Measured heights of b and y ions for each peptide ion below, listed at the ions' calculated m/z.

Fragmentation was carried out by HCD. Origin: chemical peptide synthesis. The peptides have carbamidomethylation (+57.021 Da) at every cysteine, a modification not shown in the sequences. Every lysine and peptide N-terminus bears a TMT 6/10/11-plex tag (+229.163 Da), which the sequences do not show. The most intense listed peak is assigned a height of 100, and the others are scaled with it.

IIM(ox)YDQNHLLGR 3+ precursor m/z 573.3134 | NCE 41
175.119 [40] = y1
229.658 [2] = y4++
232.140 [40] = y2
298.187 [21] = y5++
343.254 [80] = b1
345.224 [89] = y3
355.209 [8] = y6++
419.238 [1] = y7++
456.338 [100] = b2
458.309 [92] = y4
476.752 [3] = y8++
558.283 [2] = y9++
595.367 [48] = y5
603.374 [36] = b3
709.410 [27] = y6
766.437 [6] = b4
837.469 [14] = y7
881.464 [11] = b5
952.496 [12] = y8
1009.523 [3] = b6
1115.559 [7] = y9
1123.566 [5] = b7

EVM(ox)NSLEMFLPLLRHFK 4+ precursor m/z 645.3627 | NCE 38
330.705 [3] = y3++
359.213 [18] = b1
376.276 [22] = y1
380.580 [6] = y7+++
408.756 [4] = y4++
458.281 [48] = b2
465.298 [5] = y5++
521.840 [9] = y6++
523.344 [14] = y2
570.366 [100] = y7++
605.317 [36] = b3
626.908 [35] = y8++
660.403 [18] = y3
700.442 [39] = y9++
719.360 [19] = b4
765.963 [39] = y10++
806.392 [29] = b5
816.504 [2] = y4
830.484 [42] = y11++
887.026 [10] = y12++
919.476 [6] = b6
929.588 [2] = y5
987.563 [2] = y14++
1048.518 [15] = b7
1139.725 [20] = y7
1179.559 [2] = b8
1252.809 [3] = y8

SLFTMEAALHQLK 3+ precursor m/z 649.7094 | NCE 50
317.202 [56] = b1
376.276 [62] = y1
377.742 [2] = y4++
430.286 [70] = b2
489.360 [44] = y2
577.355 [79] = b3
617.418 [22] = y3
678.402 [100] = b4
754.477 [5] = y4
809.443 [38] = b5
938.485 [49] = b6
1009.523 [17] = b7
1080.560 [5] = b8